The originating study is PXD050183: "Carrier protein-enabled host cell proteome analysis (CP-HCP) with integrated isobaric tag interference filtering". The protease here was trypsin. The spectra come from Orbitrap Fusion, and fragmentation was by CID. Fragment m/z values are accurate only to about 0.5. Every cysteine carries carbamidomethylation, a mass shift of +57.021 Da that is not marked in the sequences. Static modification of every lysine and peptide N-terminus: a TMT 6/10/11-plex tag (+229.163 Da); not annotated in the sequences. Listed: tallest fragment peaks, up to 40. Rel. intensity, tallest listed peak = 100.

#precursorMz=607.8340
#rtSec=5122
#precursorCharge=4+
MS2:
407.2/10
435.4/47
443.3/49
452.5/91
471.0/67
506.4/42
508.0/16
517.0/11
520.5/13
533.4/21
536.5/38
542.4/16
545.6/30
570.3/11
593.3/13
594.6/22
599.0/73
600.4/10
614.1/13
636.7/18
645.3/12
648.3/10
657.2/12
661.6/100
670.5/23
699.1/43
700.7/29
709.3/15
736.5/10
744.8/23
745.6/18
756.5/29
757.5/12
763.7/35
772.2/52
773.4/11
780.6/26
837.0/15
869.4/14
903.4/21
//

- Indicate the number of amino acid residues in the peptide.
  Residue count: 22.

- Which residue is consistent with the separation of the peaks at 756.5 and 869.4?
  They sit 112.9 apart, and that matches leucine or isoleucine (L/I) (residue mass 113.1).

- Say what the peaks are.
  407.2  y3
452.5  y8 2+
520.5  y4
545.6  y10 2+
600.4  b4
614.1  b11 2+
645.3  y12 2+
648.3  y5
657.2  b5
661.6  b12-H2O 2+
670.5  b12 2+
699.1  b13 2+
709.3  y13 2+
744.8  y14 2+
756.5  b6
757.5  b6 13C
763.7  b14 2+
780.6  y15 2+
837.0  y16 2+
869.4  b7
903.4  y8

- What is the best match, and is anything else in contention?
  GEAIGVIAAQSIGEPGTQLTMR, 99%

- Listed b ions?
  b4, b5, b6, b7, b11, b12, b13 and b14.

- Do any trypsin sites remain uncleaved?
  None present.

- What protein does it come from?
  DNA-directed RNA polymerase subunit beta' (rpoC, P0A8T8), residues 912 to 933.

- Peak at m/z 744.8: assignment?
  The peak at m/z 744.8 is assigned to y14 2+, which represents the last 14 residues (AQSIGEPGTQLTMR), charge 2+.